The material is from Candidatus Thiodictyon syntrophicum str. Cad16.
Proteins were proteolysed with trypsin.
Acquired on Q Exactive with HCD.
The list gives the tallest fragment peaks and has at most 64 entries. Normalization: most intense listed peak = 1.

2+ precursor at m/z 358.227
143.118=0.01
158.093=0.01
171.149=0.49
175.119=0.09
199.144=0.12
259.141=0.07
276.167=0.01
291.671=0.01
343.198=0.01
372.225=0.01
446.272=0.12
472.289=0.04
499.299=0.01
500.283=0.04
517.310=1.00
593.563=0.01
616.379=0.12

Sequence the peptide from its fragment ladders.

Charge 2+ and m/z 358.227 put the neutral mass of the precursor at 714.439 Da.

y series, read from the C-terminus, beginning at water plus a proton (19.018):
y1 175.119: +156.101 = R
y2 276.167: +101.048 = T
y4 446.272: +170.105 = a gap that may be A + V, or G + L/I (this step gives no order)
y5 517.310: +71.038 = A
y6 616.379: +99.069 = V
The gap from the last y ion to the whole peptide (MH+) is 99.07, which corresponds to V

Sequence with mass gaps: VVA{170.105}TR.

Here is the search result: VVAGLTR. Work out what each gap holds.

GL weighs 170.106, for the gap of 170.105.
The whole peptide comes to 714.439 Da, against 714.439 measured.

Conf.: 99%
Marked peaks:
y1-NH3 158.09
a2 171.15
y1 175.12
b2 199.14
y2-NH3 259.14
y2 276.17
internal AGLT 343.20
y3-NH3 372.23
y4 446.27
y5-H2O 499.30
y5-NH3 500.28
y5 517.31
y6 616.38